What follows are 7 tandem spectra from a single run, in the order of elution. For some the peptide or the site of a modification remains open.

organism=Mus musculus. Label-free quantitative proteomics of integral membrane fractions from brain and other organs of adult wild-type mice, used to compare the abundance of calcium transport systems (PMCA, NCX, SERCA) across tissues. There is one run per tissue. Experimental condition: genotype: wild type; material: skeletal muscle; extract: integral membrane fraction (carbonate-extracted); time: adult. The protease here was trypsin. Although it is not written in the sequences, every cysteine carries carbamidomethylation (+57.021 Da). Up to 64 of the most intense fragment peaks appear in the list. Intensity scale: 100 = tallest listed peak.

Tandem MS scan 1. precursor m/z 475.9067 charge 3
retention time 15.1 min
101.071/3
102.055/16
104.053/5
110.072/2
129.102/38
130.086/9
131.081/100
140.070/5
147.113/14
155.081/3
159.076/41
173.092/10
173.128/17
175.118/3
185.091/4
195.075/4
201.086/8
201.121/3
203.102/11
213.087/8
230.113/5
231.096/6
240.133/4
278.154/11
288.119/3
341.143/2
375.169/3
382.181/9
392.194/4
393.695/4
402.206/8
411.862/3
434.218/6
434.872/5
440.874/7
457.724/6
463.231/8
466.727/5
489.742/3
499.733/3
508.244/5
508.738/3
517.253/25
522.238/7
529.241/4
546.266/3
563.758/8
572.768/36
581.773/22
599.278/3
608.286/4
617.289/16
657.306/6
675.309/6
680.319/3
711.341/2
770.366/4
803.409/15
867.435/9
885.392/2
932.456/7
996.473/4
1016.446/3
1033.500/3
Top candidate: TVTQEPENHSKR
Estimated confidence: high, 90%
Molecular formula: C58H96N20O22; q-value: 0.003; Neutral mass: 1424.698 Da
Assigned peaks:
101.071/3 Q immonium
102.055/16 E immonium
104.053/5 unassigned
110.072/2 H immonium
129.102/38 unassigned
130.086/9 unassigned
131.081/100 unassigned
140.070/5 unassigned
147.113/14 unassigned
155.081/3 unassigned
159.076/41 unassigned
173.092/10 unassigned
173.128/17 a2
175.118/3 y1
185.091/4 unassigned
195.075/4 unassigned
201.086/8 unassigned
201.121/3 b2
203.102/11 unassigned
213.087/8 unassigned
230.113/5 unassigned
231.096/6 unassigned
240.133/4 unassigned
278.154/11 unassigned
288.119/3 unassigned
341.143/2 unassigned
375.169/3 unassigned
382.181/9 unassigned
392.194/4 unassigned
393.695/4 unassigned
402.206/8 unassigned
411.862/3 unassigned
434.218/6 y7^2
434.872/5 unassigned
440.874/7 unassigned
457.724/6 unassigned
463.231/8 unassigned
466.727/5 unassigned
489.742/3 y8-18^2
499.733/3 unassigned
508.244/5 unassigned
508.738/3 unassigned
517.253/25 unassigned
522.238/7 unassigned
529.241/4 unassigned
546.266/3 unassigned
563.758/8 unassigned
572.768/36 unassigned
581.773/22 unassigned
599.278/3 unassigned
608.286/4 unassigned
617.289/16 b11-18^2
657.306/6 unassigned
675.309/6 unassigned
680.319/3 unassigned
711.341/2 unassigned
770.366/4 unassigned
803.409/15 unassigned
867.435/9 y7
885.392/2 unassigned
932.456/7 unassigned
996.473/4 y8
1016.446/3 unassigned
1033.500/3 unassigned

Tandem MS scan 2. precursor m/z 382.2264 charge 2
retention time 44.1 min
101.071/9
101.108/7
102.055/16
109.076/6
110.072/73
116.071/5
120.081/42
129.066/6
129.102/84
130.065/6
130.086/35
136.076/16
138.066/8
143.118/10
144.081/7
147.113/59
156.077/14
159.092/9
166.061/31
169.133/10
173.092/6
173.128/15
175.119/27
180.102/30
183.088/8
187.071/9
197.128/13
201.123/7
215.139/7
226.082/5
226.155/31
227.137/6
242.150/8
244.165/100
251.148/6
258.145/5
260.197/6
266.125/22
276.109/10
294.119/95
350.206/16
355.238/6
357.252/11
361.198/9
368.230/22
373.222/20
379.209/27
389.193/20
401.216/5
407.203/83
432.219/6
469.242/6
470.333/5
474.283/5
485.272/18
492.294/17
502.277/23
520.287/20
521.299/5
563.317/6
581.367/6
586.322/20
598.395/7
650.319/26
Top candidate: ATHPLPK
Estimated confidence: very low, 25%
Runners-up: something unlisted [moderate, 75%]
Neutral mass: 762.438 Da
Assigned peaks:
101.071/9 unassigned
101.108/7 K immonium
102.055/16 unassigned
109.076/6 unassigned
110.072/73 H immonium
116.071/5 unassigned
120.081/42 unassigned
129.066/6 unassigned
129.102/84 y1-18
130.065/6 unassigned
130.086/35 y1-17
136.076/16 unassigned
138.066/8 unassigned
143.118/10 unassigned
144.081/7 unassigned
147.113/59 y1
156.077/14 unassigned
159.092/9 unassigned
166.061/31 unassigned
169.133/10 unassigned
173.092/6 b2
173.128/15 unassigned
175.119/27 unassigned
180.102/30 unassigned
183.088/8 unassigned
187.071/9 unassigned
197.128/13 unassigned
201.123/7 unassigned
215.139/7 unassigned
226.082/5 unassigned
226.155/31 y2-18
227.137/6 y2-17
242.150/8 unassigned
244.165/100 y2
251.148/6 unassigned
258.145/5 unassigned
260.197/6 unassigned
266.125/22 unassigned
276.109/10 unassigned
294.119/95 unassigned
350.206/16 unassigned
355.238/6 unassigned
357.252/11 y3
361.198/9 unassigned
368.230/22 unassigned
373.222/20 p-18^2
379.209/27 a4
389.193/20 b4-18
401.216/5 unassigned
407.203/83 b4
432.219/6 unassigned
469.242/6 unassigned
470.333/5 unassigned
474.283/5 unassigned
485.272/18 unassigned
492.294/17 a5
502.277/23 b5-18
520.287/20 b5
521.299/5 unassigned
563.317/6 unassigned
581.367/6 unassigned
586.322/20 unassigned
598.395/7 unassigned
650.319/26 unassigned

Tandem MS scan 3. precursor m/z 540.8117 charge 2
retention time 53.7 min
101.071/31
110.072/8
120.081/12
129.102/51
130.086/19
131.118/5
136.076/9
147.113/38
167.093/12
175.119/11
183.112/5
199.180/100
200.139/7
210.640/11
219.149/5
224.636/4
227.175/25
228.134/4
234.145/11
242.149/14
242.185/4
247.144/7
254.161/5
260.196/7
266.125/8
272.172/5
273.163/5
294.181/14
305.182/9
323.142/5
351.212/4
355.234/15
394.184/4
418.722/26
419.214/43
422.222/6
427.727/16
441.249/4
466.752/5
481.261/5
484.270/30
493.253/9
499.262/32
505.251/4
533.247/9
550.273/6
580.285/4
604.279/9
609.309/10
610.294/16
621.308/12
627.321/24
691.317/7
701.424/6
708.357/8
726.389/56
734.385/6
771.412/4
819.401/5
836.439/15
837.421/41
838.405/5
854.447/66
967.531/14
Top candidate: unassigned
Neutral mass: 1079.609 Da

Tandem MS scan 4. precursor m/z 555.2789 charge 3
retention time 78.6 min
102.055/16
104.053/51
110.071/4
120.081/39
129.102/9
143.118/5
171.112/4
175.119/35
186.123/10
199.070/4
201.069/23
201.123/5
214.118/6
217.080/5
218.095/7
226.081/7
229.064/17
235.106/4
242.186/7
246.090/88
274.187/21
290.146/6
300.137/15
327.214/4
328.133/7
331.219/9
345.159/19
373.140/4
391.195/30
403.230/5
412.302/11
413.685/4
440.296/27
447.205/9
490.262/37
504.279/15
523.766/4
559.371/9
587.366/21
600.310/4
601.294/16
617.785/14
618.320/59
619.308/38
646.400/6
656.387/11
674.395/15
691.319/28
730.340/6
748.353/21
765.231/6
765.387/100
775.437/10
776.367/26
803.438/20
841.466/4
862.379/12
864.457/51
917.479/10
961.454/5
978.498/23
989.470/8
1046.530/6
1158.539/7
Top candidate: not identified
Neutral mass: 1662.815 Da
Seems to contain ions of: MNVFNTEVR (2+, m/z 555.27): 175.119 -> y1, 246.090 -> b2, 274.187 -> y2, 345.159 -> b3, 403.230 -> y3, 504.279 -> y4, 618.320 -> y5, 765.387 -> y6, 864.457 -> y7, 978.498 -> y8

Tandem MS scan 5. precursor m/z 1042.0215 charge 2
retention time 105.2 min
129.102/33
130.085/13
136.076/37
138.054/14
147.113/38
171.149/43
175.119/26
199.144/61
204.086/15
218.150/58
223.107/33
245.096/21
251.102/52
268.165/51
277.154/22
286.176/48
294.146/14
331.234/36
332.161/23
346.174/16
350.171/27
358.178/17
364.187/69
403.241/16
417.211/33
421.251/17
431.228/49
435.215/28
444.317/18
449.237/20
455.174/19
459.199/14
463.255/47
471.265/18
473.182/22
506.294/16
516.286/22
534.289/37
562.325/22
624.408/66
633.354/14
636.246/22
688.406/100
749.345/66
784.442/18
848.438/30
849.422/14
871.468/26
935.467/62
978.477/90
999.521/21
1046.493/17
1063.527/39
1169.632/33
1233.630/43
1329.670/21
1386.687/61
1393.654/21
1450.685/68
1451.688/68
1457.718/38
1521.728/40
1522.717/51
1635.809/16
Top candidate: VVSYLAGCGLQSCPM[Oxidation]LLAK
Estimated confidence: very high, 99%
Molecular formula: C90H151N23O27S3; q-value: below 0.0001; Neutral mass: 2082.028 Da
Assigned peaks:
129.102/33 y1-18
130.085/13 y1-17
136.076/37 Y immonium
138.054/14 unassigned
147.113/38 y1
171.149/43 a2
175.119/26 unassigned
199.144/61 b2
204.086/15 unassigned
218.150/58 y2
223.107/33 int SY-28
245.096/21 int PM[Oxidation]
251.102/52 int SY
268.165/51 b3-18
277.154/22 int YL
286.176/48 b3
294.146/14 unassigned
331.234/36 y3
332.161/23 int VSY-18
346.174/16 int SYL-18
350.171/27 int VSY
358.178/17 int PM[Oxidation]L
364.187/69 int SYL
403.241/16 unassigned
417.211/33 unassigned
421.251/17 unassigned
431.228/49 b4-18
435.215/28 unassigned
444.317/18 y4
449.237/20 b4
455.174/19 unassigned
459.199/14 int CGLQ
463.255/47 int VSYL
471.265/18 int PM[Oxidation]LL
473.182/22 int QSCP
506.294/16 unassigned
516.286/22 unassigned
534.289/37 unassigned
562.325/22 b5
624.408/66 y6-64
633.354/14 b6
636.246/22 unassigned
688.406/100 y6
749.345/66 unassigned
784.442/18 y7-64
848.438/30 y7
849.422/14 unassigned
871.468/26 y8-64
935.467/62 y8
978.477/90 unassigned
999.521/21 unassigned
1046.493/17 y9-17
1063.527/39 y9
1169.632/33 y11-64
1233.630/43 y11
1329.670/21 y12-64
1386.687/61 y13-64
1393.654/21 y12
1450.685/68 y13
1451.688/68 y13 iso1
1457.718/38 y14-64
1521.728/40 y14
1522.717/51 unassigned
1635.809/16 unassigned

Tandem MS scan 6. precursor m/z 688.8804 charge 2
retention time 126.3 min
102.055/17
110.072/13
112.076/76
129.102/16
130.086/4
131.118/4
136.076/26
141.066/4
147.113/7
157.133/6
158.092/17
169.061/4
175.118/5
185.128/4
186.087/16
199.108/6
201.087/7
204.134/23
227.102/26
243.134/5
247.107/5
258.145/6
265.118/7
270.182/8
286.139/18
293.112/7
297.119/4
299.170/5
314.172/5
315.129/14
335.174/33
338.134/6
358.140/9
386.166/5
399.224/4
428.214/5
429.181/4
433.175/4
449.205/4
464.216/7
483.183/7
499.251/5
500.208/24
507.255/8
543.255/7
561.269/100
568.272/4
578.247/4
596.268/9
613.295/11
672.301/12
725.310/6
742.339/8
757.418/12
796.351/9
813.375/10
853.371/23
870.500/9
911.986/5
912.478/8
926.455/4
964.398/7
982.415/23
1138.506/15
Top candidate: no confident match
Neutral mass: 1375.746 Da

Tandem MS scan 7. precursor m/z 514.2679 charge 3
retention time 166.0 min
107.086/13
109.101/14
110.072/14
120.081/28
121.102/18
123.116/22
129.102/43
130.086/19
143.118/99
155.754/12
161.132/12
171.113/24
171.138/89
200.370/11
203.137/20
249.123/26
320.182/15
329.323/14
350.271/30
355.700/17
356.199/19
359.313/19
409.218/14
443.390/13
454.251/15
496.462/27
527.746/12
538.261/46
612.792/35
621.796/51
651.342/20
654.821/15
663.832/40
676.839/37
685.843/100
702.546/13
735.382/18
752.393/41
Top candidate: unassigned
Neutral mass: 1539.782 Da